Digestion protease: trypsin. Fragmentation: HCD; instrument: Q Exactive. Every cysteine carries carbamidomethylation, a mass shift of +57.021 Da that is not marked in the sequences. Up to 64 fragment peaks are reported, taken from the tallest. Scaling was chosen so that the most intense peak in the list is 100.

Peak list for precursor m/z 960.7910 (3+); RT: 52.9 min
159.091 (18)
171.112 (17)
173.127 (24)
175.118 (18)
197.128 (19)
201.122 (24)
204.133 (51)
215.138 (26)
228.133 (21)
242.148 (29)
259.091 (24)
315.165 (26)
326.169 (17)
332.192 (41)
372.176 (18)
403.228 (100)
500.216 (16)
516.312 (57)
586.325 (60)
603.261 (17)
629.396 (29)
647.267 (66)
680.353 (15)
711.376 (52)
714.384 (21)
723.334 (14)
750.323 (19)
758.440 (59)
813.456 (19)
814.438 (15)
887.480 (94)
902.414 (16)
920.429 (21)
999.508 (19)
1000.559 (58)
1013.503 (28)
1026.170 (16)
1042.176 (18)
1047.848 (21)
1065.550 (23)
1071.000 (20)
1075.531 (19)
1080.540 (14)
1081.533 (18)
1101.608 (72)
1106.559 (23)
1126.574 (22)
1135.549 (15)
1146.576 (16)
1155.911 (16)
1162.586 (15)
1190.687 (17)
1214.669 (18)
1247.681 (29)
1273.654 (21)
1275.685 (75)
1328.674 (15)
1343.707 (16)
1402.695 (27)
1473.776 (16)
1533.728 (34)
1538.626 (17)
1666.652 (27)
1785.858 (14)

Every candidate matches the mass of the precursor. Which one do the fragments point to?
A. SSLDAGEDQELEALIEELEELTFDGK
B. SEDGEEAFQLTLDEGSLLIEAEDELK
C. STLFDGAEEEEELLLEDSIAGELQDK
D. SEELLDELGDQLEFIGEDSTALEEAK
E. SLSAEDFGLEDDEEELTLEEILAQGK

Option E.

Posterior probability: 99%
Assignments: 171.112 [int GL]; 173.127 [a2]; 197.128 [int LT-H2O]; 201.122 [b2]; 204.133 [y2]; 215.138 [int LT]; 259.091 [int EE]; 315.165 [y3-NH3]; 332.192 [y3]; 372.176 [int EEL]; 403.228 [y4]; 516.312 [y5]; 603.261 [b6]; 629.396 [y6]; 750.323 [b7]; 758.440 [y7]; 887.480 [y8]; 902.414 [b9-H2O]; 920.429 [b9]; 1000.559 [y9]; 1101.608 [y10]; 1666.652 [b15]